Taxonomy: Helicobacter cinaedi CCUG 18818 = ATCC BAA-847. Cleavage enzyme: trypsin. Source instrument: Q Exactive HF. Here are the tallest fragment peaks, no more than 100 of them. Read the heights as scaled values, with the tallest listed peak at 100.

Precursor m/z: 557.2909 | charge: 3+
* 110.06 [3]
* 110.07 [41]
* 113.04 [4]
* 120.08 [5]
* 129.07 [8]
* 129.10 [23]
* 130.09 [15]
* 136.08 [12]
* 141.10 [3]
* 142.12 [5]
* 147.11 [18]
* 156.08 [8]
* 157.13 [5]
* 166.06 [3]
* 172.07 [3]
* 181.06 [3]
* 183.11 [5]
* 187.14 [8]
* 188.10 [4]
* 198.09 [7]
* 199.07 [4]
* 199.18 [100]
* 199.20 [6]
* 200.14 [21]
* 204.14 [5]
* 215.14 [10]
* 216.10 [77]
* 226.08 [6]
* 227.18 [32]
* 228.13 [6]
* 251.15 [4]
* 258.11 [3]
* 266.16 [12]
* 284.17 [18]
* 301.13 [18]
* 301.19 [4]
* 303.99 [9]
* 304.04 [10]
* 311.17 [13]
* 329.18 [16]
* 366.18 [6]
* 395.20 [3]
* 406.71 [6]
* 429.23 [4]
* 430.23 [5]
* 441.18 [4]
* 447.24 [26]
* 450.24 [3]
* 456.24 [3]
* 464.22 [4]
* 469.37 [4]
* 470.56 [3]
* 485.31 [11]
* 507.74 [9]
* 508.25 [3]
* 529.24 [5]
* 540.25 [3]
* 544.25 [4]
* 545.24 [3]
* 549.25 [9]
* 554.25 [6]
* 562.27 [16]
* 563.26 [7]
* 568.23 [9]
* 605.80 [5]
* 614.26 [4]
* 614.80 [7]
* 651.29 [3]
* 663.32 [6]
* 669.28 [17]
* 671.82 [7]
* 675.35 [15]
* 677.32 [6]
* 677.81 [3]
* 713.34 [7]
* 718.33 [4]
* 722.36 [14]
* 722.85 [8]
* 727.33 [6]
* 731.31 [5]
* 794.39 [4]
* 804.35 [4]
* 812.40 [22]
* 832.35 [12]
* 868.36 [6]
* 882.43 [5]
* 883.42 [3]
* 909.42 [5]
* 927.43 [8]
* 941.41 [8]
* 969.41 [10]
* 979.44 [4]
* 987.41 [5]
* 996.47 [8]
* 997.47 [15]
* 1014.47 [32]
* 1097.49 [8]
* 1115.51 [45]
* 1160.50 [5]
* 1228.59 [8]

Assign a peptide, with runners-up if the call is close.
ILTNITSDHLDYHK
Chance of being right: 0.99

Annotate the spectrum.
110.07 (H immonium), 129.10 (y1-18), 130.09 (y1-17), 136.08 (Y immonium), 147.11 (y1), 187.14 (int(LT-28)), 188.10 (int(TN-28)), 198.09 (int(TN-18)), 199.18 (a2), 200.14 (int(NI-28)), 215.14 (int(LT)), 216.10 (int(TN)), 227.18 (b2), 228.13 (int(NI)), 251.15 (int(HL)), 266.16 (y2-18), 284.17 (y2), 301.13 (int(YH)), 311.17 (int(LTN-18)), 329.18 (int(LTN)), 366.18 (int(DHL)), 406.71 (y6^2), 429.23 (y3-18), 430.23 (int(TNIT)), 441.18 (int(TSDH)), 447.24 (y3), 464.22 (y7^2), 507.74 (y8^2), 544.25 (y4-18), 545.24 (y4-17), 549.25 (y9-18^2), 562.27 (y4), 605.80 (y10-18^2), 614.80 (y10^2), 663.32 (y11-17^2), 671.82 (y11^2), 675.35 (y5), 713.34 (y12-18^2), 722.36 (y12^2), 794.39 (y6-18), 812.40 (y6), 909.42 (y7-18), 927.43 (y7), 996.47 (y8-18), 1014.47 (y8), 1097.49 (y9-18), 1115.51 (y9), 1228.59 (y10)